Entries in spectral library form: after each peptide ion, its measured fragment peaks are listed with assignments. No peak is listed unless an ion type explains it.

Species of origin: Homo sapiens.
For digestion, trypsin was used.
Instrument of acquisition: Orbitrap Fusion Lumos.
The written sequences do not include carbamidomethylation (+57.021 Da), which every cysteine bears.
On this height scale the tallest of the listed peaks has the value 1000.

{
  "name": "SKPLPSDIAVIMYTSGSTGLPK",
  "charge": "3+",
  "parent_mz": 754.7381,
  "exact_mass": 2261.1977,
  "mz": [244.165,1008.570,1010.518,746.403,847.448,659.373,1122.653,1141.547,909.500,1121.656,1252.712,583.305,992.493,216.133,838.458,226.155,245.131,414.269,300.119],
  "intensity": [1000,822,743,563,539,364,331,320,309,298,235,179,169,166,125,125,124,121,115],
  "ion": ["y2","b10","y10","y8","y9","y7","b11+i","y11","b9","b11","b12","PSDIAV internal","y10-H2O","b2","b8","y2-H2O","IM internal","y4","PSD internal"]
}
Reliability: almost certain, 99%

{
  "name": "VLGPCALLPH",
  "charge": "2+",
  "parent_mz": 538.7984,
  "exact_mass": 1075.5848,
  "mz": [185.164,253.129,404.212,213.159,235.118,156.076,432.724,710.364,550.334,110.071,366.214,315.111],
  "intensity": [1000,651,401,391,229,203,191,171,168,165,157,134],
  "ion": ["a2","y2","y7(2+)","b2","y2-H2O","y1","y8(2+)","y6","y5","imm(H)","y3","GPC internal"]
}
Reliability: almost certain, 99%